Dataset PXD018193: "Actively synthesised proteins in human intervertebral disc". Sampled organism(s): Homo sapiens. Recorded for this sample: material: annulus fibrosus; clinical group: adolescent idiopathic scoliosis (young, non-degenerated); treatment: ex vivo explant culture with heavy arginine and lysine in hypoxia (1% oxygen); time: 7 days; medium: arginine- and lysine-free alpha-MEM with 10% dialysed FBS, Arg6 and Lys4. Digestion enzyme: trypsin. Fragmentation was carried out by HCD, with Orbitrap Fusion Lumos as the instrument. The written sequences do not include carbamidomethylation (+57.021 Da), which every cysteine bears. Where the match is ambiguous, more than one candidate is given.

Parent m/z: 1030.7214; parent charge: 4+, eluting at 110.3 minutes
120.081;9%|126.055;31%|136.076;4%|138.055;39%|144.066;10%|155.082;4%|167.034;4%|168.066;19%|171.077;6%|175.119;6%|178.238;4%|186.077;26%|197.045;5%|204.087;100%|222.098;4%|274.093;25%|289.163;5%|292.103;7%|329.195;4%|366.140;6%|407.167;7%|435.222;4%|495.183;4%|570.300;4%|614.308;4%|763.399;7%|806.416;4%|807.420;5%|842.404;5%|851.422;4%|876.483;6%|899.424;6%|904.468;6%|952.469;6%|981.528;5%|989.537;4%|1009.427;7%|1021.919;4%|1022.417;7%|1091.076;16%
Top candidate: NSFNISNLLVLHLSHNR plus an N-glycan near 2142 Da; its composition is open
Match probability: 0.90
Labelled peaks: Imm-F at 120.08 | ox HexNAc fragment at 138.06 | ox HexNAc fragment at 144.07 | ox HexNAc-2H2O at 168.07 | y1 at 175.12 | ox HexNAc-H2O at 186.08 | ox HexNAc at 204.09 | ox NeuAc-H2O at 274.09 | y2 at 289.16 | ox NeuAc at 292.10 | ox HexHexNAc at 366.14 | y6 at 763.40 | y7 at 876.48 | Y0^2+ at 989.54 | Y1^2+ at 1091.08